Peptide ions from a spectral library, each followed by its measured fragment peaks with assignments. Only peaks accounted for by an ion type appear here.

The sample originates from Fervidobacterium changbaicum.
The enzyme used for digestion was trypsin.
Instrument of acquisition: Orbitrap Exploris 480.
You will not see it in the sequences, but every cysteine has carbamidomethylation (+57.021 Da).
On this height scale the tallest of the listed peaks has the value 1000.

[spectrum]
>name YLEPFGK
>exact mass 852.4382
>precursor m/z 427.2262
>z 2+
# mz | RelativeIntensity | ion
120.081 | 1000 | imm F
129.102 | 327 | y1-H2O+
130.086 | 89 | y1-NH3+
136.076 | 979 | imm Y
147.112 | 176 | y1+
186.124 | 64 | y2-H2O+
204.135 | 186 | y2+
249.159 | 379 | a2+
277.153 | 66 | b2+
351.202 | 110 | y3+
448.255 | 326 | y4+
559.286 | 204 | y5-H2O+
Confidence: 99%

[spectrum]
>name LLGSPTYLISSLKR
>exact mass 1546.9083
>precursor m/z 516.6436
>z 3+
# mz | RelativeIntensity | ion
136.075 | 265 | imm Y
175.118 | 343 | y1+
199.180 | 1000 | a2+
227.175 | 252 | b2+
344.161 | 100 | PTY-H2O internal
362.173 | 104 | PTY internal
589.350 | 335 | y10++
590.357 | 575 | y5+
632.867 | 98 | y11++
661.379 | 117 | y12++
703.450 | 391 | y6+
816.533 | 385 | y7+
979.588 | 410 | y8+
1080.636 | 161 | y9+
Confidence: 99%